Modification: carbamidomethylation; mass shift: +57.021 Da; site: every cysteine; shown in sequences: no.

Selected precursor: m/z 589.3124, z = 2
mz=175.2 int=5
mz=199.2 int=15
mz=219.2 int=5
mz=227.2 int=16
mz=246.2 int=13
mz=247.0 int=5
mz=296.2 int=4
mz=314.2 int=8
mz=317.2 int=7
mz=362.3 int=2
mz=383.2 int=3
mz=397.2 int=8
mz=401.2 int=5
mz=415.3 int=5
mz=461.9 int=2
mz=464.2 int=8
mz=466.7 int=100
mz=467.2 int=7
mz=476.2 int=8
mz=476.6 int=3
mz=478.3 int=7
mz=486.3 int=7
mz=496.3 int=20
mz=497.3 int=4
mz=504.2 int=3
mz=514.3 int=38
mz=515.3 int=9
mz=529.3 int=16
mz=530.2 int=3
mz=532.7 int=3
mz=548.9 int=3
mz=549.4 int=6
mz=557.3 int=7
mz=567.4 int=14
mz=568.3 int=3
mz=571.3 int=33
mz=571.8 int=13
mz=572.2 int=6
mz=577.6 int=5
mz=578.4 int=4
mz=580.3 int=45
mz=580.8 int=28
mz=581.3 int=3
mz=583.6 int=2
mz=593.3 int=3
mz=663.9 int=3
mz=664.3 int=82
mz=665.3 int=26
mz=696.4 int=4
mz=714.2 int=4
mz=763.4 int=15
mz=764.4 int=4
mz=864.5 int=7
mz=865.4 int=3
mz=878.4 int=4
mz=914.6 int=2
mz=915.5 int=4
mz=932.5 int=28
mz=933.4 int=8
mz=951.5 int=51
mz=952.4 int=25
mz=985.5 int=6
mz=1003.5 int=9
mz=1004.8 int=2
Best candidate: ILSTVAEM(ox)AAR
Confidence: firm
Modifications: oxidation on M8
Matched intensity: 62%
Cleavages seen: 10 of 10
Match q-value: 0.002
Neutral mass: 1176.610 Da
Peak labels: 664.3 is y6, 951.5 is y9, 580.3 is precursor-H2O 2+, 514.3 is b5, 932.5 is b9, 665.3 is y6 M+1, 952.4 is y9 M+1, 496.3 is b5-H2O, 227.2 is b2, 763.4 is y7, 199.2 is a2, 567.4 is b6-H2O, 246.2 is y2, 515.3 is b5 M+1, 1003.5 is b10, 464.2 is y4, 476.2 is y9 2+, 314.2 is b3, 397.2 is b4-H2O, 864.5 is y8, 317.2 is y3, 985.5 is b10-H2O, 175.2 is y1, 415.3 is b4, 497.3 is b5-H2O M+1, 764.4 is y7 M+1, 296.2 is b3-H2O, 696.4 is b7-H2O, 532.7 is y10 2+, 593.3 is y5, 865.4 is y8 M+1, 568.3 is b6-H2O M+1, 914.6 is b9-H2O

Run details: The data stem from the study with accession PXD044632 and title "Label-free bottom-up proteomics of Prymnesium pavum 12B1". The sample material stems from Prymnesium parvum. Experimental condition: strain: 12B1; material: lyophilized cell pellet; extract: tryptic peptides (urea/SDS lysate). Proteolysis: trypsin. Which instrument and fragmentation? Orbitrap Fusion and CID. Expect fragment mass errors of up to 0.5 m/z.